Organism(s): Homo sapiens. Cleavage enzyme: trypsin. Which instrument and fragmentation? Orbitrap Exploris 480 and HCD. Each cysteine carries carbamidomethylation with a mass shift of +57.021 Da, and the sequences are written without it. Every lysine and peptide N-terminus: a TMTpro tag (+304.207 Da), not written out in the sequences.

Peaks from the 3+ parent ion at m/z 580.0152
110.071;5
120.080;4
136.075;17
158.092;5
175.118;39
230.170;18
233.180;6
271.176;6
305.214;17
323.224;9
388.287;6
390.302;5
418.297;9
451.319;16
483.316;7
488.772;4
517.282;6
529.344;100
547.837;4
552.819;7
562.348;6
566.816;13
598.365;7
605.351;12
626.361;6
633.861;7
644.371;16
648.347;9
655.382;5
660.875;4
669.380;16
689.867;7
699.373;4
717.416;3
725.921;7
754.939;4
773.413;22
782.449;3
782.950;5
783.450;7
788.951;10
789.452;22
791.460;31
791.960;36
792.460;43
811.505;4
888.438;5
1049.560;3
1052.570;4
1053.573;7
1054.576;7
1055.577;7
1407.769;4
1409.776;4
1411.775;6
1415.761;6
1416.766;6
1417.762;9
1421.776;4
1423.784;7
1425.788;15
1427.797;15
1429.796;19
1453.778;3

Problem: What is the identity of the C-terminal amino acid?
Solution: Arginine, i.e. R.

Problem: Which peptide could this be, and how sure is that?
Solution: LKDEN[+0.9840]GALIR (0.99)

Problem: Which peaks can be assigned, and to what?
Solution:
* 175.12 = y1
* 529.34 = y5
* 644.37 = y6
* 773.41 = y7
* 888.44 = y8
* 660.88 = y9++
* 418.30 = b1
* 483.32 = b3++
* 547.84 = b4++
* 605.35 = b5++
* 633.86 = b6++
* 669.38 = b7++
* 725.92 = b8++
* 158.09 = y1-NH3
* 271.18 = y2-NH3
* 390.30 = a1
* 305.21 = whole tag

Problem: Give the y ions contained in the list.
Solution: y1, y5, y6, y7, y8 and y9.

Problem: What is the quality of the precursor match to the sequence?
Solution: That is an error of -2.5 ppm, since the calculated m/z is 580.0167.

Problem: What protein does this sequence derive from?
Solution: Protein phosphatase 1 regulatory subunit 12A (PPP1R12A, O14974), residues 1014 to 1023 (other genes whose proteins hold it: 1).